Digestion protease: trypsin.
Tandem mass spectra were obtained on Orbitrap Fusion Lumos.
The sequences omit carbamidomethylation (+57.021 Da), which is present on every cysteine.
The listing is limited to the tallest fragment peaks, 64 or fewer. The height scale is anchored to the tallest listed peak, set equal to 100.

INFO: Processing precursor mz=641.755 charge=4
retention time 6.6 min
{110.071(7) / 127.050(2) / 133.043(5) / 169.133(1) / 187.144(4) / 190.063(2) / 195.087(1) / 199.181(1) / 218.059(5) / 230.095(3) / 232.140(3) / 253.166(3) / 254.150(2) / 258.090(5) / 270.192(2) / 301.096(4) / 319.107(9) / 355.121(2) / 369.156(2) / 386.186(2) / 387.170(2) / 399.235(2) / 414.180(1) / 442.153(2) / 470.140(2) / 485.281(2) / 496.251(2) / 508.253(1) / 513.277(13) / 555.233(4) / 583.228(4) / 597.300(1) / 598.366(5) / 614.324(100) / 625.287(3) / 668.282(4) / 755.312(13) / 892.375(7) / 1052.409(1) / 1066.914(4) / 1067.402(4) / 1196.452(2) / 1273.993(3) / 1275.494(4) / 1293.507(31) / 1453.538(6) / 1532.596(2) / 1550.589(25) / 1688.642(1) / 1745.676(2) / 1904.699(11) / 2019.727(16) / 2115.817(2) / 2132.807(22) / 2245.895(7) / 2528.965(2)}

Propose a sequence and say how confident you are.
CGTILDCGHPCPGSCHSCFEGR
Probability correct: 99%
Other candidates: none

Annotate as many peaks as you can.
110.07 imm(H)
133.04 a1+
190.06 a2+
195.09 int(GH)
218.06 b2+
230.10 int(PC-CO)
232.14 y2+
258.09 int(PC)
301.10 b3-H2O+
319.11 b3+
369.16 y6-H2O++
414.18 b4-H2O+
442.15 int(GSCH)
508.25 y4+
668.28 y5+
755.31 y6+
892.38 y7+
1052.41 y8+
1066.91 y18++
1196.45 y10+
1275.49 y11-H2O+
1293.51 y11+
1453.54 y12+
1550.59 y13+
1904.70 y16+
2019.73 y17+
2132.81 y18+
2245.90 y19+